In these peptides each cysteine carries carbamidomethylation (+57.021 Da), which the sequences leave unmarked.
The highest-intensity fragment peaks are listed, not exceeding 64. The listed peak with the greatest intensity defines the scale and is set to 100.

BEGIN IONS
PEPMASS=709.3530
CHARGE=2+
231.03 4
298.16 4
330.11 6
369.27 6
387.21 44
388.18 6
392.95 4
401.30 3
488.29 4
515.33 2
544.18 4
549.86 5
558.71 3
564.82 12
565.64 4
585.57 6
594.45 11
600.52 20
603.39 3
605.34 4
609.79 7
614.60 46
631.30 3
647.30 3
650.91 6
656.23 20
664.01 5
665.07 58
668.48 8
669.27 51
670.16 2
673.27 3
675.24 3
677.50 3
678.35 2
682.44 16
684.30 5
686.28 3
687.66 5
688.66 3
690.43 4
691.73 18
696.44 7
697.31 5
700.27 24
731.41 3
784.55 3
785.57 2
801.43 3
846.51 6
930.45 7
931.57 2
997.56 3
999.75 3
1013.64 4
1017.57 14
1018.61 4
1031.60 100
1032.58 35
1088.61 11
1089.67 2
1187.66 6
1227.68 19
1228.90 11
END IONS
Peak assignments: 330.11 -> b(3) | 369.27 -> y(4)-H2O | 387.21 -> y(4) | 388.18 -> y(4) 13C | 401.30 -> b(4) | 488.29 -> b(5) | 515.33 -> y(5) | 564.82 -> b(11)^2+ | 594.45 -> y(12)^2+ | 603.39 -> b(6) | 614.60 -> b(12)^2+ | 665.07 -> b(13)^2+ | 700.27 -> parent-H2O^2+ | 731.41 -> b(7) | 846.51 -> b(8) | 930.45 -> y(9) | 931.57 -> y(9) 13C | 1013.64 -> b(10)-H2O | 1017.57 -> y(10) | 1018.61 -> y(10) 13C | 1031.60 -> b(10) | 1032.58 -> b(10) 13C | 1088.61 -> y(11) | 1089.67 -> y(11) 13C | 1187.66 -> y(12) | 1227.68 -> b(12)
Assignment: MVVASDKDGQPVTA (confidence 99%)
PTMs: none
Calculated monoisotopic mass: 1416.6919 Da
Precursor error: -0.3 ppm
From protein: Monofunctional C1-tetrahydrofolate synthase, mitochondrial (Mthfd1l, Q3V3R1)
Protein's organism: Mus musculus
Termini: one end was not made by the enzyme
Residues whose order the peaks leave open: M1-V2

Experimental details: The sample analysed here came from Mus musculus. Anti-FLAG immunopurification from whole cell extracts, SDS-PAGE with silver staining, shotgun LC-MS/MS on an LTQ Orbitrap. Recorded for this sample: strain: Neuro2A; material: cells; extract: anti-FLAG immunoprecipitate, SDS-PAGE. Digest: trypsin. Spectrometer: LTQ Orbitrap. Fragments were measured at unit resolution, so match them within 0.5 m/z.